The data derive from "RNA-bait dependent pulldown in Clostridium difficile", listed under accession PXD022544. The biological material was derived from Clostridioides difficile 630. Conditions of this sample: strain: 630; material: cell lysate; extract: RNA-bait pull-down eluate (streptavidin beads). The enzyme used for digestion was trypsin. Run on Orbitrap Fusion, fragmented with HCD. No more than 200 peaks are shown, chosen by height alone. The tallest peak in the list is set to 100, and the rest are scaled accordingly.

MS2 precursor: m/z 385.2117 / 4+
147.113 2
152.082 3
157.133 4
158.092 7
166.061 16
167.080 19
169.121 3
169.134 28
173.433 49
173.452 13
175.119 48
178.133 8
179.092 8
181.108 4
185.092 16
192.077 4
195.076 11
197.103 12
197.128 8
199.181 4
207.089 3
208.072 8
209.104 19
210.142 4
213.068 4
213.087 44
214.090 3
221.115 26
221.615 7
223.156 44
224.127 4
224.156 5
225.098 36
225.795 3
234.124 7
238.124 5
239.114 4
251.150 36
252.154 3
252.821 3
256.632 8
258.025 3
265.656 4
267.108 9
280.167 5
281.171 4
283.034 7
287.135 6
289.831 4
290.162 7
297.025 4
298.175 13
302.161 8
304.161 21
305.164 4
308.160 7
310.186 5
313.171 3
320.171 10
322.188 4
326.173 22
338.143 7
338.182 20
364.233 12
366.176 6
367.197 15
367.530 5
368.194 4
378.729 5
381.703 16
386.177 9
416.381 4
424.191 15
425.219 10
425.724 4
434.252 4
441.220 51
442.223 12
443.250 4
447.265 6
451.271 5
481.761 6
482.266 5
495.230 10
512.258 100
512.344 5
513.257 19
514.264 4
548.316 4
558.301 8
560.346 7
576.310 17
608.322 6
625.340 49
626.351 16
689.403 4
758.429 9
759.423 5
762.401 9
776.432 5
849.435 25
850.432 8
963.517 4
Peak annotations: y1-NH3 = 158.092, y1 = 175.119, internal AH-CO = 181.108, a2 = 185.092, b2-H2O = 195.076, internal SH-CO = 197.103, internal SH-H2O = 207.089, internal AH = 209.104, b2 = 213.087, b2 isotope = 214.090, y3++ = 221.115, y3++ isotope = 221.615, internal LH-CO = 223.156, internal LH-CO isotope = 224.156, internal SH = 225.098, internal HE-CO = 239.114, internal LH = 251.150, internal LH isotope = 252.154, y4++ = 256.632, internal HE = 267.108, y2-NH3 = 287.135, a3 = 298.175, y2 = 304.161, y2 isotope = 305.164, b3-H2O = 308.160, y5++ = 313.171, internal HIS-H2O = 320.171, internal HIA = 322.188, b3 = 326.173, internal HIS = 338.182, internal LLH = 364.233, y9+++ = 367.197, y9+++ isotope = 367.530, y6++ = 381.703, y3-NH3 = 424.191, y7++ = 425.219, y7++ isotope = 425.724, y3 = 441.220, y3 isotope = 442.223, y8++ = 481.761, y8++ isotope = 482.266, y4-NH3 = 495.230, y4 = 512.258, y4 isotope = 513.257, y4 2nd isotope = 514.264, a5 = 548.316, b5-H2O = 558.301, b5 = 576.310, y5-NH3 = 608.322, y5 = 625.340, b6 = 689.403, b7-H2O = 758.429, y6 = 762.401, b7 = 776.432, y7 = 849.435, y7 isotope = 850.432
Proposed sequence: [Delta:H(2)C(2)]-EGLLHISHIAHER, probability 85%; or another sequence or form, probability 15%
Modifications: an acetaldehyde adduct on the N-terminus | Theoretical neutral mass: 1536.8161 Da | Explained intensity: 72% | Bond coverage: 11 of 12 | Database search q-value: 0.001 | Species: Clostridioides difficile | Precursor neutral mass: 1536.818 Da